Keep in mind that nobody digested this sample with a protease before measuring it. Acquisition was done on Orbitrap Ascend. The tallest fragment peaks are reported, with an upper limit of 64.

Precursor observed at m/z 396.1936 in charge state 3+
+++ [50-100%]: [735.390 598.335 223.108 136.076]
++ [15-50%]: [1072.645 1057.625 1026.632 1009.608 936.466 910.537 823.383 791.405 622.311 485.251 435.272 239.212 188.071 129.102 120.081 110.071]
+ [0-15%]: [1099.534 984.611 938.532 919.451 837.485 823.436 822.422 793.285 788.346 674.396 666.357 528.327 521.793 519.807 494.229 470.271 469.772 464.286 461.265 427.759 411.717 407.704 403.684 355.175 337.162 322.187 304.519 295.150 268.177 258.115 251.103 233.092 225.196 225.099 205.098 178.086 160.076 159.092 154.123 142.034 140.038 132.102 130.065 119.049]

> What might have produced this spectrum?
SYNSHYFRI
Assignment confidence: 99%

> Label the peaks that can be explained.
y1 (132.102), y3 (435.272), y4 (598.335), y5 (735.390), y6 (822.422), y6 2+ (411.717), y7 (936.466), y8 (1099.534), b2 (251.103), y7-NH3 (919.451), b2-H2O (233.092), a2 (223.108), internal SH (225.099), imm(H) (110.071), imm(F) (120.081), imm(Y) (136.076)

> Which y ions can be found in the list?
y1, y3, y4, y5, y6, y7 and y8.